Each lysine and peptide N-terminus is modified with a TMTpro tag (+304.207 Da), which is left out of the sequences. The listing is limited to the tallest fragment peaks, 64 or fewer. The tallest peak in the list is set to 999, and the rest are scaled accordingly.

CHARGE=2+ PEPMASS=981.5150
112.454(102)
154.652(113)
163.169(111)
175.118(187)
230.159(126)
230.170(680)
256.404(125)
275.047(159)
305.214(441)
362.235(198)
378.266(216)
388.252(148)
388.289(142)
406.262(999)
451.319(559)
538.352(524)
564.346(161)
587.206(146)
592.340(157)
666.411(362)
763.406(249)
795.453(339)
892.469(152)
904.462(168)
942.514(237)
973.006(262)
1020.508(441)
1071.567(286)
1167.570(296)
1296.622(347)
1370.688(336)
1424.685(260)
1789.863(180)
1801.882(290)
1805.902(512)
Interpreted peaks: {"y1": 451.319, "y2": 538.352, "y3": 666.411, "y4": 795.453, "y5": 942.514, "y6": 1071.567, "y9": 1370.688, "b1": 406.262, "b2": 592.340, "b4": 763.406, "b6": 1020.508, "b7": 1167.570, "b8": 1296.622, "b9": 1424.685, "a1": 378.266, "a2": 564.346, "prec-NH3++": 973.006, "cleaved tag": 305.214}
Best candidate: TWGNQEFEQSK
Confidence: 99%
Elemental formula: C75[13C]14H134N18[15N]4O27
Monoisotopic mass: 1961.0140 Da
Mass error: +0.7 ppm
Backbone bonds with an ion: 9 of 10
Protein: Cytochrome b-c1 complex subunit 8 (Uqcrq, Q9CQ69)
Neutral mass: 1961.015 Da
Peptide ends: one end was not made by the enzyme

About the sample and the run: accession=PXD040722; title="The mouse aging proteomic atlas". The sample was prepared from Mus musculus. Experimental condition: strain: C57BL/6J; genotype: wild type; mixed in run: ages 6, 15, 24 and 30 months. Proteolysis: trypsin. The spectra were recorded on Orbitrap Fusion Lumos.